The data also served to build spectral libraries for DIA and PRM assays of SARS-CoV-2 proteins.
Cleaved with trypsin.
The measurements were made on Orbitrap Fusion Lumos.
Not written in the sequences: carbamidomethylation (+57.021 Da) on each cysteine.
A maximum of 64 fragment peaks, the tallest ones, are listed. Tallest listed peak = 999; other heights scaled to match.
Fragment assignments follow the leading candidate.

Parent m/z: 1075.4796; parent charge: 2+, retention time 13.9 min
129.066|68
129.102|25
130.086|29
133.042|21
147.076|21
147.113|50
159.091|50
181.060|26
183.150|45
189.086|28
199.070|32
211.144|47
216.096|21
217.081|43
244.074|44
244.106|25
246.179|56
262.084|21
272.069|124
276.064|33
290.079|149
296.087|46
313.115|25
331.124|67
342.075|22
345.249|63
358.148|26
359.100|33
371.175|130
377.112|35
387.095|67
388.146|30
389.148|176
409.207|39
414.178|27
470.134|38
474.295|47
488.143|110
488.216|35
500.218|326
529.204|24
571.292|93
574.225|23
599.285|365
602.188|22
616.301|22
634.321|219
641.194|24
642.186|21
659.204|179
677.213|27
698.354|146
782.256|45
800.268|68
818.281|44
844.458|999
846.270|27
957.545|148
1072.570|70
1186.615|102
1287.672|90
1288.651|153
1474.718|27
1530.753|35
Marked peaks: y1 +K (147.11), y2 +V (246.18), y3 +V (345.25), y4 +E (474.30), y5 +C (634.32), y7 +PI (844.46), y8 +I (957.55), y9 +D (1072.57), y10 +N (1186.62), y11 +T (1287.67), y13 +GW (1530.75), b2 +EC (290.08), b6 (677.21), y1-18 (129.10), y1-17 (130.09), y5-18 (616.30), b2-18 (272.07), b3-18 (387.10), b4-18 (488.14), b5-18 (602.19), b6-18 (659.20), b7-17 (846.27), a2 (262.08), a3 (377.11), int. IP-28 (183.15), int. DT-28 (189.09), int. DT-18 (199.07), int. IP (211.14), int. TN (216.10), int. DT (217.08), int. GW (244.11), int. CD (276.06), int. DTN-18 (313.12), int. DTN (331.12), int. NGW (358.15), int. PIC (371.18), int. DTNG (388.15), int. CEV (389.15), int. CEVV (488.22), int. PICE (500.22), int. PICEV (599.29), int. PICEVV (698.35), Imm-C(cam) (133.04), Imm-W (159.09)
ID: ECDTNGWTNDIPICEVVK 99%
Theoretical neutral mass: 2148.9456 Da
Error: -0.4 ppm
Residues the ladder does not order: E1-C2, D3-N5, P12-I13